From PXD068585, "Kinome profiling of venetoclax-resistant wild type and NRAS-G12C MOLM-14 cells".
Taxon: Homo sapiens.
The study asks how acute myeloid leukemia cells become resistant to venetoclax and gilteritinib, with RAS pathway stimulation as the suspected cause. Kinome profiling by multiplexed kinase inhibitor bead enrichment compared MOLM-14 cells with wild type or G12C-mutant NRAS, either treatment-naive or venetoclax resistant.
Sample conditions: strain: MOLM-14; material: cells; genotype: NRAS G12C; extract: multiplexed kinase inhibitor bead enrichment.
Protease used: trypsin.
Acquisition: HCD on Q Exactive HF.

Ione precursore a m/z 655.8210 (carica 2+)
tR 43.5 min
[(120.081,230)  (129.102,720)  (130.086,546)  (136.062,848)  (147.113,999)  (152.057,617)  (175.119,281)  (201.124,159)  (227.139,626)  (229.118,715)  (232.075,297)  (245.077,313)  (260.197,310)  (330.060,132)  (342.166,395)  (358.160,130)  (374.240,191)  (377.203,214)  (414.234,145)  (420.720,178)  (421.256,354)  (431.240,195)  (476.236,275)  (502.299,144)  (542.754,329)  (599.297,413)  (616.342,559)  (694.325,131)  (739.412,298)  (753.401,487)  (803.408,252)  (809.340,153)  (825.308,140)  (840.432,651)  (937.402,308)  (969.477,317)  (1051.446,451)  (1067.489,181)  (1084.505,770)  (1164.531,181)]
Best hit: (+42.01)-ALDESHNQNLK (moderate)
Explained peaks: [(147.113, "y1"), (260.197, "y2"), (374.240, "y3"), (502.299, "y4"), (616.342, "y5"), (753.401, "y6"), (377.203, "y6 2+"), (840.432, "y7"), (420.720, "y7 2+"), (969.477, "y8"), (1084.505, "y9"), (542.754, "y9 2+"), (599.297, "y10 2+"), (227.139, "b2"), (342.166, "b3"), (809.340, "b7"), (937.402, "b8"), (1051.446, "b9"), (1164.531, "b10"), (129.102, "y1-H2O"), (130.086, "y1-NH3"), (476.236, "y8-H2O 2+"), (201.124, "int LD-CO"), (229.118, "int LD"), (245.077, "int DE"), (358.160, "int LDE")]